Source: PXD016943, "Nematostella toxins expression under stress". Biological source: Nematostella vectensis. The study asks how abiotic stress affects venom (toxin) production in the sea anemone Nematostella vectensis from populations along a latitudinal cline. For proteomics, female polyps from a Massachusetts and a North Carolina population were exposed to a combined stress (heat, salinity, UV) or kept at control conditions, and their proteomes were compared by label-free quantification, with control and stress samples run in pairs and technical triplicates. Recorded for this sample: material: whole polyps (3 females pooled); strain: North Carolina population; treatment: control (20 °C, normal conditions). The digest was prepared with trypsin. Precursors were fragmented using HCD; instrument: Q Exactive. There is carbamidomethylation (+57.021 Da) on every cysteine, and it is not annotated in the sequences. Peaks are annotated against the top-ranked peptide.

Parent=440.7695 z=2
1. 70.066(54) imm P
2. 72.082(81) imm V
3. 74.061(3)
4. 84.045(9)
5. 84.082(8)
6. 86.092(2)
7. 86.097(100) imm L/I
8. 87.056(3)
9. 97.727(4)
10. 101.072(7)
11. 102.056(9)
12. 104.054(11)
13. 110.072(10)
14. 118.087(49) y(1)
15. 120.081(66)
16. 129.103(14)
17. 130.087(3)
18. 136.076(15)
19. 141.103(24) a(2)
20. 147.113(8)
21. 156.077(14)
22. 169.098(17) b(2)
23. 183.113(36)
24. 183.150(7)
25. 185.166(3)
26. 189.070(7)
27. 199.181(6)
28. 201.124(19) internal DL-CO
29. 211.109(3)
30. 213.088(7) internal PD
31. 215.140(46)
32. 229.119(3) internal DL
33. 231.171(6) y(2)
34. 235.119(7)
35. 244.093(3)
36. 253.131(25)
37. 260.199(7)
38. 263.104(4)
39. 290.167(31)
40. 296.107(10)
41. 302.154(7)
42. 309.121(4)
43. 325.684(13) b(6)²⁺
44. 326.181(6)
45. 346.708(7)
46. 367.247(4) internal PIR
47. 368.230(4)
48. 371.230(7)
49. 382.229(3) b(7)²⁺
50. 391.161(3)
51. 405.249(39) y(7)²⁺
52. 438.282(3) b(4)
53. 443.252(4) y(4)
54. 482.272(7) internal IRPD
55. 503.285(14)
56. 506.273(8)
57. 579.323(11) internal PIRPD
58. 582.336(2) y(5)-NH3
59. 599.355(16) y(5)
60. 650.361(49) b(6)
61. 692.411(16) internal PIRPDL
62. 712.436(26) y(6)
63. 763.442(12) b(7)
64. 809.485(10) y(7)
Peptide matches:
* APIRPDLV 98%
Chemical formula: C40H69N11O11
Monoisotopic mass: 879.5178 Da
Error: +7.5 ppm
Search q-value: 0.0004
Protein: Large ribosomal subunit protein uL4 C-terminal domain-containing protein (NEMVEDRAFT_v1g237610, A7SZ61)
Protein positions: 28-35
Species: Nematostella vectensis
Measured neutral mass: 879.524 Da
Specificity: one end was not made by the enzyme